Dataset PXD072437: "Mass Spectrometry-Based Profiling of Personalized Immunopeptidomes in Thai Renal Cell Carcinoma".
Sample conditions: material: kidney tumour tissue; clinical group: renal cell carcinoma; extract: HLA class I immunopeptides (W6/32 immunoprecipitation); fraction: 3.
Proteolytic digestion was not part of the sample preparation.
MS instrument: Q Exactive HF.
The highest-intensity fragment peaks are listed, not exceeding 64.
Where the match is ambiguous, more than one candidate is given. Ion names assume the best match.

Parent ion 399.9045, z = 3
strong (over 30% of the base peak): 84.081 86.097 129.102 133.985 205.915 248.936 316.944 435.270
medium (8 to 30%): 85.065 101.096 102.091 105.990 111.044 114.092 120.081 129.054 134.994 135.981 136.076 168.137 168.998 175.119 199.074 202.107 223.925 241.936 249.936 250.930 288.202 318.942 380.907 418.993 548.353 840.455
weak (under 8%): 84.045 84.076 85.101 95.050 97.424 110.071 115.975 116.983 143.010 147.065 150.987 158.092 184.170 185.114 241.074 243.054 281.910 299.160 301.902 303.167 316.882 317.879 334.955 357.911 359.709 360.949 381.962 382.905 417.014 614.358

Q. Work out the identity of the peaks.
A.
175.119 y1
288.202 y2
435.270 y3
548.353 y4
840.455 y6
158.092 y1-NH3
84.045 Imm-E-H2O
84.081 Imm-K-NH3
86.097 Imm-L/I
120.081 Imm-F
136.076 Imm-Y

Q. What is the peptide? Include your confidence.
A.
#1 KTKEYIFLR, 99%